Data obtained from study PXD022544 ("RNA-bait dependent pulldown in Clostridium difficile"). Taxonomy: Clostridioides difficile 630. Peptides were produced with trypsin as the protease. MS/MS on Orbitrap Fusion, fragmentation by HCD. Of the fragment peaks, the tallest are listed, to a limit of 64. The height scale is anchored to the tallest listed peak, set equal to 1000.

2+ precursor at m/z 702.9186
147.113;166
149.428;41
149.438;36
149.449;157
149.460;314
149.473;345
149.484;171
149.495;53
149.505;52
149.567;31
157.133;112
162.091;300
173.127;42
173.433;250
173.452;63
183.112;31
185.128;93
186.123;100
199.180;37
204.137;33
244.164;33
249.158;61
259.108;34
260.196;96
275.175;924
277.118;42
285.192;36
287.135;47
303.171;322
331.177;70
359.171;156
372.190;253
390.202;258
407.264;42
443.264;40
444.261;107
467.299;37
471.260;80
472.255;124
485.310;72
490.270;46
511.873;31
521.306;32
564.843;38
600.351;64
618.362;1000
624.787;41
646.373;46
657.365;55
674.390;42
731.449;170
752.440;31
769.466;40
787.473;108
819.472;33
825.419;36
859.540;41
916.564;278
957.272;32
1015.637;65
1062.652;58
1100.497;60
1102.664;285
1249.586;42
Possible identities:
1. (+26)-LYSVGKIPGGFLK [0.75]
Precursor neutral mass: 1403.823 Da
Interpreted peaks: y1 at 147.113, int GK at 186.123, y2 at 260.196, a2 at 275.175, int VGK at 285.192, b2 at 303.171, int PGGF at 359.171, b3-H2O at 372.190, b3 at 390.202, y3 at 407.264, b4-H2O at 471.260, int PGGFL at 472.255, y5 at 521.306, y6 at 618.362, b6-NH3 at 657.365, b6 at 674.390, y7 at 731.449, b7-H2O at 769.466, b7 at 787.473, y8 at 859.540, y9 at 916.564, y10 at 1015.637, y11 at 1102.664